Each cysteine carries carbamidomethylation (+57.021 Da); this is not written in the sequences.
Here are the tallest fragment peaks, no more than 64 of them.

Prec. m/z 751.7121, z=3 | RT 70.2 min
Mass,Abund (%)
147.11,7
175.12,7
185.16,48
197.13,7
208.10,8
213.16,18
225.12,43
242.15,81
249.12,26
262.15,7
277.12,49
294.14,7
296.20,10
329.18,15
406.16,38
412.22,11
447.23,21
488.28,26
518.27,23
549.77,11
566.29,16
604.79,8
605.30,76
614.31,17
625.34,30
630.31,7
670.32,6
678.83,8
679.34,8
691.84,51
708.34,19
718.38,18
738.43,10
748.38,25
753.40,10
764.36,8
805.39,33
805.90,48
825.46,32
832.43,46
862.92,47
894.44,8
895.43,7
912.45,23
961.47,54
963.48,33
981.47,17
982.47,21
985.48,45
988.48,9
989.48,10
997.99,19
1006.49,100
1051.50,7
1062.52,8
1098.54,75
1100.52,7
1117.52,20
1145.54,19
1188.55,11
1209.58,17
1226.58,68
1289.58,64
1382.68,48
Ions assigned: 175.12 y1 | 262.15 y2 | 447.23 y4 | 518.27 y5 | 605.30 y6 | 718.38 y7 | 832.43 y8 | 961.47 y9 | 1098.54 y10 | 549.77 y10²⁺ | 1226.58 y11 | 1382.68 y13 | 691.84 y13²⁺ | 748.38 y14²⁺ | 805.39 y15²⁺ | 862.92 y16²⁺ | 912.45 y17²⁺ | 1006.49 y19²⁺ | 242.15 b2 | 329.18 b3 | 294.14 y6-H2O²⁺ | 604.79 y11-H2O²⁺ | 997.99 y19-NH3²⁺ | 225.12 b2-NH3 | 412.22 b4-H2O | 895.43 b17-NH3²⁺ | 805.90 y15²⁺ 13C
Likeliest peptide: LQSTVDNLGVQHENISAANSR
Estimated confidence: very strong, 99%
Lower-ranked matches: n/a
Modifications: none; Theoretical neutral mass: 2252.1145 Da; Precursor mass error: -0.0 ppm; Explained intensity: 58%; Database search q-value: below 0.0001; Neutral mass: 2252.114 Da

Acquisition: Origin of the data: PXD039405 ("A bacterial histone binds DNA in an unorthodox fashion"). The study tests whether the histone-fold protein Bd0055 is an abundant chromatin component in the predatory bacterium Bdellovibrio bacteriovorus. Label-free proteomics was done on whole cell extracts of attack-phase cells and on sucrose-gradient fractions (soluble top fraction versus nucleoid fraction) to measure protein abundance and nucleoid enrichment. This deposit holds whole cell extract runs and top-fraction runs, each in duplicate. The sample: organism: Bdellovibrio bacteriovorus; material: cells; extract: whole cell extract; method: Q Exactive, HCD, 120 min gradient. The sample was digested using trypsin. The method of fragmentation was HCD.